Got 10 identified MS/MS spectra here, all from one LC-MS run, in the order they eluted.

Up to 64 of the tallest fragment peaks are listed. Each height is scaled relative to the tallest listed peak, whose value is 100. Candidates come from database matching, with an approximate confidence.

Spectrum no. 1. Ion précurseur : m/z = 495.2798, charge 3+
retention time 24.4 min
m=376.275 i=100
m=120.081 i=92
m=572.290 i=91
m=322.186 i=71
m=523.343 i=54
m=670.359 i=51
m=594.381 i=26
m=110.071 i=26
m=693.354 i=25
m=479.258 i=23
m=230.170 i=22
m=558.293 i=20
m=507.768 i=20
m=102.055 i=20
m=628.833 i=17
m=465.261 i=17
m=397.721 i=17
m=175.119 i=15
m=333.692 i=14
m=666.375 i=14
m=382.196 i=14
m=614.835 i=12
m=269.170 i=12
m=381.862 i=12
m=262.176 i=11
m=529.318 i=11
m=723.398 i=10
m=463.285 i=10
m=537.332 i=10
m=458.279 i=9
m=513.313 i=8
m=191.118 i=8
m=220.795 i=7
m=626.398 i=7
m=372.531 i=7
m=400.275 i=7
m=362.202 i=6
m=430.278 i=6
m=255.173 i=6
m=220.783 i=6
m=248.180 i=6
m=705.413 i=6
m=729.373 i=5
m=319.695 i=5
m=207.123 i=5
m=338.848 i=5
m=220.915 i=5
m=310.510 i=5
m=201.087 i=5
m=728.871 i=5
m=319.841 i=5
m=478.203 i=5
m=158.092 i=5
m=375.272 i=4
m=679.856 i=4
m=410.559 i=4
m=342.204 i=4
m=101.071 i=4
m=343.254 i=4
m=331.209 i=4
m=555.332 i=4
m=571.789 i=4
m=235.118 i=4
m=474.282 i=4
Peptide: [TMT6plex]-LGHEQLM[Oxidation]VGVR [0.90]
Mods: a TMT 6/10/11-plex tag on the N-terminus and oxidation on M7 | Formula: C61[13C]4H111N18[15N]O18S | Error: -0.3 ppm | Observed mass: 1482.818 Da
Labelled peaks: 110.071 imm(H), 230.170 whole tag, 102.055 imm(E), 397.721 b_5++, 175.119 y_1, 333.692 b_4++, 666.375 b_4, 269.170 b_3++, 537.332 b_3, 513.313 y_5-CH4SO, 626.398 y_6-CH4SO, 400.275 b_2, 430.278 y_4, 158.092 y_1-NH3, 101.071 imm(Q), 343.254 b_1, 331.209 y_3

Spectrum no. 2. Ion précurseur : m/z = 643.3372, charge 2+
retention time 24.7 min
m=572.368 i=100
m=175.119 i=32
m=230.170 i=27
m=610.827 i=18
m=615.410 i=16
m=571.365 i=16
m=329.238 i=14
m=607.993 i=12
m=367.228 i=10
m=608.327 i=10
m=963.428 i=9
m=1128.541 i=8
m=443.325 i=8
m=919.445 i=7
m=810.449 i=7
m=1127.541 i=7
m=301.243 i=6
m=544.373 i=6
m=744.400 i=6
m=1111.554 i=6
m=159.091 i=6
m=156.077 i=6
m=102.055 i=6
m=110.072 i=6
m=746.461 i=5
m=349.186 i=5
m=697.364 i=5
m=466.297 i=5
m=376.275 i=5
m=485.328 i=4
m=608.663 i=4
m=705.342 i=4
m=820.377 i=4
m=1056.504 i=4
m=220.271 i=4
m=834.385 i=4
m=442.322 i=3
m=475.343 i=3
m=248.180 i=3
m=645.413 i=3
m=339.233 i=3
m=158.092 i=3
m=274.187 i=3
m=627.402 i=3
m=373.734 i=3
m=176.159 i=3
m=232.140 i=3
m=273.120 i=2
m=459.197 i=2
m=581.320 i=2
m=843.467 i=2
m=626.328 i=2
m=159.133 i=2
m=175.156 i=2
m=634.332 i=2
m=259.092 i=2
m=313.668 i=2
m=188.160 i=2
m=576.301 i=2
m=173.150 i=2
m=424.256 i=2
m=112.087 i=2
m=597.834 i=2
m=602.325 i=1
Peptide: [TMT6plex]-HVC[Carbamidomethyl]ALWDR [0.99]
Mods: a TMT 6/10/11-plex tag on the N-terminus and carbamidomethylation on C3 | Formula: C54[13C]4H89N16[15N]O14S | Error: -0.1 ppm | Observed mass: 1284.660 Da
Labelled peaks: 175.119 y_1, 230.170 whole tag, 367.228 b_1, 919.445 y_7, 810.449 b_5, 1111.554 b_7, 159.091 imm(W), 110.072 imm(H), 349.186 b_4++, 697.364 b_4, 466.297 b_2, 820.377 y_6, 339.233 a_1, 158.092 y_1-NH3, 273.120 y_2-NH3, 459.197 y_3-NH3, 626.328 b_3, 634.332 p-H2O++, 112.087 imm(R-NH3)

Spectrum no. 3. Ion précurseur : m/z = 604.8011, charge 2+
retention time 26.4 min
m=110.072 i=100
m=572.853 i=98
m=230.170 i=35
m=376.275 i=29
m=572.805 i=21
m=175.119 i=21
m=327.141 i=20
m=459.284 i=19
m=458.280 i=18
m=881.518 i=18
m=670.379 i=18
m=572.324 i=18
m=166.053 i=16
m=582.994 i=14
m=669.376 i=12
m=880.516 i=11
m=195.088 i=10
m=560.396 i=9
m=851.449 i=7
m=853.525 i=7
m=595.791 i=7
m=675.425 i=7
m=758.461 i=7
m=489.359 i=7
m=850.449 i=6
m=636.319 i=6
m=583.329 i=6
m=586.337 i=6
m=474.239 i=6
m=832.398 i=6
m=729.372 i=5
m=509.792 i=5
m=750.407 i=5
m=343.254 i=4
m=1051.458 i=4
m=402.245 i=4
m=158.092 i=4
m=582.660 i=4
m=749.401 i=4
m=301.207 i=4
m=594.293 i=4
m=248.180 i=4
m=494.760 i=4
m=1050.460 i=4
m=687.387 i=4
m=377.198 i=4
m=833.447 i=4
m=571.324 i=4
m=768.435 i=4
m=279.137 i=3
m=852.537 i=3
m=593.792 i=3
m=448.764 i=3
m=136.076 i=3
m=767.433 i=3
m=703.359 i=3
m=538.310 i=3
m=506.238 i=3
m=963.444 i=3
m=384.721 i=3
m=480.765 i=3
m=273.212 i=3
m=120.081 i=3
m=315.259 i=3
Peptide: [TMT6plex]-ASWEEMAR [0.90]
Mods: a TMT 6/10/11-plex tag on the N-terminus | Formula: C49[13C]4H82N13[15N]O16S | Error: +1.5 ppm | Observed mass: 1207.588 Da
Labelled peaks: 230.170 whole tag, 175.119 y_1, 595.791 p-H2O++, 832.398 b_5, 158.092 y_1-NH3, 301.207 b_1, 377.198 y_3, 703.359 b_4, 506.238 y_4, 963.444 b_6, 273.212 a_1

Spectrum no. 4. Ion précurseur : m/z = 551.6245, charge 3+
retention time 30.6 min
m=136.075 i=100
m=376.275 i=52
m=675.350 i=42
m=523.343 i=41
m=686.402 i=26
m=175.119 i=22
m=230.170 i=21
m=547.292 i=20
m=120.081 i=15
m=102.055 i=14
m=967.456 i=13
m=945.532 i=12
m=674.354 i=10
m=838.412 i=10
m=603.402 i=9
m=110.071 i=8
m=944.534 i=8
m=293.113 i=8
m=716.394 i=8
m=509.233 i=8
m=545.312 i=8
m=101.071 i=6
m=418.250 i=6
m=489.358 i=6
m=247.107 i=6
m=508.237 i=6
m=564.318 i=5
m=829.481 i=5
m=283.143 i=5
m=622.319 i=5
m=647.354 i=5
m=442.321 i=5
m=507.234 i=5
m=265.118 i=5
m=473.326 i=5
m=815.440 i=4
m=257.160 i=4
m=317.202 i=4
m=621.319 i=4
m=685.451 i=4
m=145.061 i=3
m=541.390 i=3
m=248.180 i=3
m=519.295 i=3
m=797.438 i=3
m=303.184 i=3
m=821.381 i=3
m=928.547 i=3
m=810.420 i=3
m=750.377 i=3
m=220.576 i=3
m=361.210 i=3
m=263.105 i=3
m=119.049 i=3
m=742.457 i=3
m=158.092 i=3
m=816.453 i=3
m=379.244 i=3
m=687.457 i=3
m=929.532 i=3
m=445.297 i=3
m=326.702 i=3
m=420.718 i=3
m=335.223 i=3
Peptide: [TMT6plex]-STEQYEYFK[TMT6plex] [0.99]
Mods: a TMT 6/10/11-plex tag on the N-terminus and a TMT 6/10/11-plex tag on K9 | Formula: C71[13C]8H115N13[15N]2O23 | Error: +1.0 ppm | Organism: Oceanidesulfovibrio marinus | Observed mass: 1651.852 Da
Labelled peaks: 136.075 imm(Y), 376.275 y_1, 675.350 b_4, 523.343 y_2, 686.402 y_3, 230.170 whole tag, 547.292 b_3, 120.081 imm(F), 102.055 imm(E), 967.456 b_6, 838.412 b_5, 293.113 int. YE, 101.071 imm(Q), 418.250 b_2, 647.354 a_4, 265.118 int. YE-CO, 317.202 b_1, 519.295 a_3, 797.438 y_4-H2O, 821.381 b_5-NH3, 810.420 a_5

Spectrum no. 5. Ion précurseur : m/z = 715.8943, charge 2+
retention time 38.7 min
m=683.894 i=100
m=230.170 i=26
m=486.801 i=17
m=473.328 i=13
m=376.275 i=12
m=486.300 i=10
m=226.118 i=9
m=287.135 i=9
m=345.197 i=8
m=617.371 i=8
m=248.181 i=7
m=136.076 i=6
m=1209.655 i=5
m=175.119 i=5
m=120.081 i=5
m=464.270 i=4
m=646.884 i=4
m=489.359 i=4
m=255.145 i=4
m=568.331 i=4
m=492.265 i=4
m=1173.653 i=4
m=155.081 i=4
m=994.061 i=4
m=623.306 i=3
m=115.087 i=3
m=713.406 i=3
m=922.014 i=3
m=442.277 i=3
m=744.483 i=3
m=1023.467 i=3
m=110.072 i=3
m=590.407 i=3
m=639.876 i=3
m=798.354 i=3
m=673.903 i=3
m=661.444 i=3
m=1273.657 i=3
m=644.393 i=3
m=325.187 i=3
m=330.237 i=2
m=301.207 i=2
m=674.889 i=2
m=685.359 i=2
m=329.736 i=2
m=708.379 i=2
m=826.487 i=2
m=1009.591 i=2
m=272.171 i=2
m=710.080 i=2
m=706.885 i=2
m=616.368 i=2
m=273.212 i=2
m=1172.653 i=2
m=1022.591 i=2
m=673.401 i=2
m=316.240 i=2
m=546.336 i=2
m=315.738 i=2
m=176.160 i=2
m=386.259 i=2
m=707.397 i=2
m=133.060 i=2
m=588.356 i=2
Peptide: [TMT6plex]-DFMM[Oxidation]ATLK[TMT6plex] [0.85]
Mods: a TMT 6/10/11-plex tag on the N-terminus, oxidation on M4 and a TMT 6/10/11-plex tag on K8 | Formula: C58[13C]8H109N11[15N]2O17S2 | Error: +1.8 ppm | Organism: Oceanidesulfovibrio marinus | Observed mass: 1429.774 Da
Labelled peaks: 683.894 p-CH4SO++, 230.170 whole tag, 376.275 y_1, 345.197 b_1, 120.081 imm(F), 464.270 a_2, 489.359 y_2, 492.265 b_2, 623.306 b_3, 744.483 y_5-CH4SO, 590.407 y_3, 661.444 y_4, 706.885 p-H2O++, 1022.591 y_7-CH4SO

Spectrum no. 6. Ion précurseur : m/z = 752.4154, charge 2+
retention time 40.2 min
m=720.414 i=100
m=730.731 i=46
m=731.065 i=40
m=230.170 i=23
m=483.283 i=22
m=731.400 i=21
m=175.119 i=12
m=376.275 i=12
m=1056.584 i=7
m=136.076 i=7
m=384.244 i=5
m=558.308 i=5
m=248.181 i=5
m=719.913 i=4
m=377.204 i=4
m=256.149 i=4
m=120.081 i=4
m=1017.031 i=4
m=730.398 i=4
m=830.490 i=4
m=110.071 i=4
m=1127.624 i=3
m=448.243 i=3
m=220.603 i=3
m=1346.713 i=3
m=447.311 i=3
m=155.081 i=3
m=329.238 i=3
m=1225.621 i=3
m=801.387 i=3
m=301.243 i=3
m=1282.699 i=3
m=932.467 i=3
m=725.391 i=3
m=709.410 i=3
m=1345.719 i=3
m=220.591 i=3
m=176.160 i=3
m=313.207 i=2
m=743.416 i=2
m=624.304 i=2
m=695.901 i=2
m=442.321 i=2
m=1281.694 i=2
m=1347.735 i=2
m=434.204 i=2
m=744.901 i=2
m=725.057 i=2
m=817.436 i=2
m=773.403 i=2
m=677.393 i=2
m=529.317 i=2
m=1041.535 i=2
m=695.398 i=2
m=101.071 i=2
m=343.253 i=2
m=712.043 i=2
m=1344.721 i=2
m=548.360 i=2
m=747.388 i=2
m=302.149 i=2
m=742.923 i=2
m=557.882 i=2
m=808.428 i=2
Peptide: [TMT6plex]-M[Oxidation]APEVPGFLAAR [0.90]
Mods: a TMT 6/10/11-plex tag on the N-terminus and oxidation on M1 | Formula: C65[13C]4H111N16[15N]O18S | Error: +2.9 ppm | Organism: Oceanidesulfovibrio marinus | Observed mass: 1502.816 Da
Labelled peaks: 720.414 p-CH4SO++, 230.170 whole tag, 175.119 y_1, 1056.584 y_10, 384.244 b_2-CH4SO, 377.204 b_1, 120.081 imm(F), 830.490 y_8, 1127.624 y_11, 448.243 b_2, 709.410 b_5-CH4SO, 743.416 p-H2O++, 773.403 b_5

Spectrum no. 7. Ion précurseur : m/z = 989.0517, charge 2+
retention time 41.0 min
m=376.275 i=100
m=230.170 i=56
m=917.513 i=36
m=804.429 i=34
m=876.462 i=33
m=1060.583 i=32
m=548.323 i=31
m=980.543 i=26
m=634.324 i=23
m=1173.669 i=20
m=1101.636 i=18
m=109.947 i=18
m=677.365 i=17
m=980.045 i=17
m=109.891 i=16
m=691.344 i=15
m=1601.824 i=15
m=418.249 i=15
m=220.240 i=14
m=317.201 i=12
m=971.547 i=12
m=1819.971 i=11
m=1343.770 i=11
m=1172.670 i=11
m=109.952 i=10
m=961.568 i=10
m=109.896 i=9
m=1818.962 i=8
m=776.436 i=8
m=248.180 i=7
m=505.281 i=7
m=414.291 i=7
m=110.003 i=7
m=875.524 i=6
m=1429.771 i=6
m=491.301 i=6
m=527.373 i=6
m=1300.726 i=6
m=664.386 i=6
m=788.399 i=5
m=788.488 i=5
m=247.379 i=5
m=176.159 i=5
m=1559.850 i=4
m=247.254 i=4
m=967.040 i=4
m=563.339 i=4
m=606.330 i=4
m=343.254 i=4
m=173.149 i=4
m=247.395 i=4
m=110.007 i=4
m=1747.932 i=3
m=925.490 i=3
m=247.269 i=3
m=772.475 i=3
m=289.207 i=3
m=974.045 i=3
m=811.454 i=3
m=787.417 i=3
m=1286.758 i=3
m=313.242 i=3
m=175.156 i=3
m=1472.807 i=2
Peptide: [TMT6plex]-STSEGLIALAQEGDK[TMT6plex] [0.99]
Mods: a TMT 6/10/11-plex tag on the N-terminus and a TMT 6/10/11-plex tag on K15 | Formula: C79[13C]8H147N19[15N]2O30 | Error: +2.9 ppm | Organism: Oceanidesulfovibrio marinus | Observed mass: 1976.089 Da
Labelled peaks: 376.275 y_1, 230.170 whole tag, 917.513 b_7, 804.429 b_6, 876.462 y_6, 1060.583 y_8, 548.323 y_3, 980.543 p-H2O++ isotope, 634.324 b_4, 1173.669 y_9, 1101.636 b_9, 677.365 y_4, 980.045 p-H2O++, 691.344 b_5, 1601.824 b_14, 418.249 b_2, 317.201 b_1, 1343.770 y_11, 1172.670 b_10, 776.436 a_6, 505.281 b_3, 1429.771 b_12, 491.301 y_2, 1300.726 b_11, 788.399 y_5-NH3, 1559.850 y_13, 606.330 a_4, 289.207 a_1, 787.417 y_5-H2O, 1286.758 y_10, 1472.807 y_12

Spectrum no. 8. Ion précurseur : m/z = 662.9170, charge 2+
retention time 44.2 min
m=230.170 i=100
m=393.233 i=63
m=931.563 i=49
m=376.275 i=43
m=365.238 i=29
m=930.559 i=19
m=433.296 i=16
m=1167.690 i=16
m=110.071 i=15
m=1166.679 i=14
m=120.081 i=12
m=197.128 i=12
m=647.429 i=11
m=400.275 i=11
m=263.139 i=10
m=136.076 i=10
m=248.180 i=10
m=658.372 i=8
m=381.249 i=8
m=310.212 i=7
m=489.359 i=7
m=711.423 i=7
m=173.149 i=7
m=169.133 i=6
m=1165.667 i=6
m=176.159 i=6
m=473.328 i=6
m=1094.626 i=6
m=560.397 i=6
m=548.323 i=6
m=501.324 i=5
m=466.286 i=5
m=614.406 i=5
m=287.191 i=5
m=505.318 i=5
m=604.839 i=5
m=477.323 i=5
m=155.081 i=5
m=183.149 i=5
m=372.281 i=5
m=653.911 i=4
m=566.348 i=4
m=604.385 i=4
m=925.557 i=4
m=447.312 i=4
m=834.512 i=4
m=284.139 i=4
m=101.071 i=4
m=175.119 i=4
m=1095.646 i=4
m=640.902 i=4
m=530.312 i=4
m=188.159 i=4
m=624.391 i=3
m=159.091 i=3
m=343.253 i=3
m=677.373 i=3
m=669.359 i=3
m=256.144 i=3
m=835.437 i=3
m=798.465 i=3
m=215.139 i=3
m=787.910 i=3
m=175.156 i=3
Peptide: [TMT6plex]-GLTLSFTK[TMT6plex] [0.99]
Mods: a TMT 6/10/11-plex tag on the N-terminus and a TMT 6/10/11-plex tag on K8 | Formula: C56[13C]8H107N11[15N]2O16 | Error: +2.0 ppm | Observed mass: 1323.819 Da
Labelled peaks: 230.170 whole tag, 376.275 y_1, 120.081 imm(F), 400.275 b_2, 711.423 y_4, 473.328 a_3, 501.324 b_3, 614.406 b_4, 287.191 b_1, 477.323 y_2, 372.281 a_2, 653.911 p-H2O++, 925.557 y_6, 624.391 y_3

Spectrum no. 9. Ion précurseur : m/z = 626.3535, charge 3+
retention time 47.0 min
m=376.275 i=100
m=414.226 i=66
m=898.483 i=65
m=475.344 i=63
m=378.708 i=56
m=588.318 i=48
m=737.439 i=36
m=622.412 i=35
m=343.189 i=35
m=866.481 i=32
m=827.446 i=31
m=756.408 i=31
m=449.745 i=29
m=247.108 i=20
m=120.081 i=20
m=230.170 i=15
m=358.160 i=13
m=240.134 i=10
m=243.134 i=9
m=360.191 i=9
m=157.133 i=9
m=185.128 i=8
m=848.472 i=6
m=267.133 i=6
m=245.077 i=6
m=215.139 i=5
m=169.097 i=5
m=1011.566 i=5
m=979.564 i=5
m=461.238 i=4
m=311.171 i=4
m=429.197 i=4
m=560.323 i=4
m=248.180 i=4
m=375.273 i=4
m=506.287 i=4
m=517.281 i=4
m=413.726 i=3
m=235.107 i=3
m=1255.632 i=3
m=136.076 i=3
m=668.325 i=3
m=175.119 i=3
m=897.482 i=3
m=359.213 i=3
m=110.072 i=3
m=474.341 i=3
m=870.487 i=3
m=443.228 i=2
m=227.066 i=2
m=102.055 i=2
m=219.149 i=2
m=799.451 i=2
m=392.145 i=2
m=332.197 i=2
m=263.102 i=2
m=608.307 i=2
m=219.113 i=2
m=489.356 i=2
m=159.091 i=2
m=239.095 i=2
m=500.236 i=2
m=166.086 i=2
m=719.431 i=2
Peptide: [TMT6plex]-ETGAPAAAIEDFVK[TMT6plex] [0.99]
Mods: a TMT 6/10/11-plex tag on the N-terminus and a TMT 6/10/11-plex tag on K14 | Formula: C79[13C]8H139N17[15N]2O26 | Error: +2.1 ppm | Observed mass: 1876.039 Da
Labelled peaks: 376.275 y_1, 898.483 b_8, 475.344 y_2, 588.318 b_4, 737.439 y_4, 622.412 y_3, 866.481 y_5, 827.446 b_7, 756.408 b_6, 120.081 imm(F), 230.170 whole tag, 358.160 int. IED, 240.134 int. APA, 243.134 int. IE, 157.133 int. AI-CO, 185.128 int. AI, 848.472 y_5-H2O, 245.077 int. ED, 215.139 int. IE-CO, 169.097 int. AP, 1011.566 b_9, 979.564 y_6, 311.171 int. APAA, 429.197 int. AIED, 560.323 a_4, 517.281 b_3, 235.107 int. DF-CO, 1255.632 b_11, 359.213 b_1, 870.487 a_8, 227.066 int. ED-H2O, 102.055 imm(E), 799.451 a_7, 392.145 int. EDF, 263.102 int. DF, 719.431 y_4-H2O

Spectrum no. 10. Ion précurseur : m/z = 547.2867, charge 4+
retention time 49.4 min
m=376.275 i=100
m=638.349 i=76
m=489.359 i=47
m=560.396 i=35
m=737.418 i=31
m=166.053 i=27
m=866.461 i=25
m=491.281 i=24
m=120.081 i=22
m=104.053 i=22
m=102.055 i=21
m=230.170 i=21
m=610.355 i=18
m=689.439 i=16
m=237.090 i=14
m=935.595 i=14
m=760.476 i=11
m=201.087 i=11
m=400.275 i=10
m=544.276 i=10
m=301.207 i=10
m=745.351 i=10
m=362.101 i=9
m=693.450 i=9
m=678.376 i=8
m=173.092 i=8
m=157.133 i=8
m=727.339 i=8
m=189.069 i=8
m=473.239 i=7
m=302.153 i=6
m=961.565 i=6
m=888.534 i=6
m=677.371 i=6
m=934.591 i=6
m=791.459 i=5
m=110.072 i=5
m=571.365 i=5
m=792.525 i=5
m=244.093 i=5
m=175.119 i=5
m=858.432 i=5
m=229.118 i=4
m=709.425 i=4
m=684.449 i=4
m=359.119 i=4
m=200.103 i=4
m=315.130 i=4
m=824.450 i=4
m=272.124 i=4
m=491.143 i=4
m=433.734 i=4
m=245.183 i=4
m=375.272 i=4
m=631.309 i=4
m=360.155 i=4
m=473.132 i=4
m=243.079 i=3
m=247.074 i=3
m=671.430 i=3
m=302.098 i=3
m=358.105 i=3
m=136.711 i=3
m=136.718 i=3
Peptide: [TMT6plex]-GFGFVEMDDAGAAEAIK[TMT6plex] [0.99]
Mods: a TMT 6/10/11-plex tag on the N-terminus and a TMT 6/10/11-plex tag on K17 | Formula: C92[13C]8H154N20[15N]2O30S | Error: +2.1 ppm | Organism: Oceanidesulfovibrio marinus | Observed mass: 2185.118 Da
Labelled peaks: 376.275 y_1, 638.349 b_4, 489.359 y_2, 560.396 y_3, 737.418 b_5, 866.461 b_6, 491.281 b_3, 120.081 imm(F), 104.053 imm(M), 102.055 imm(E), 230.170 whole tag, 610.355 a_4, 689.439 y_4, 760.476 y_5, 201.087 int. AE, 362.101 int. MDD, 173.092 int. AE-CO, 888.534 y_7, 244.093 int. DAG, 229.118 int. VE, 709.425 a_5, 359.119 int. DDAG, 200.103 int. AGA, 315.130 int. DAGA, 272.124 int. AAE, 491.143 int. EMDD, 245.183 y_2++, 247.074 int. MD, 671.430 y_4-H2O, 302.098 int. DDA

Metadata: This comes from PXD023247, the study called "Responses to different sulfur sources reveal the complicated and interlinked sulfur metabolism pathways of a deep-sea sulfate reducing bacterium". The sample material stems from Oceanidesulfovibrio marinus. Recorded for this sample: run type: fraction series; strain: CS1; material: cells. Proteolysis: trypsin. Run on Q Exactive Plus, fragmented with HCD.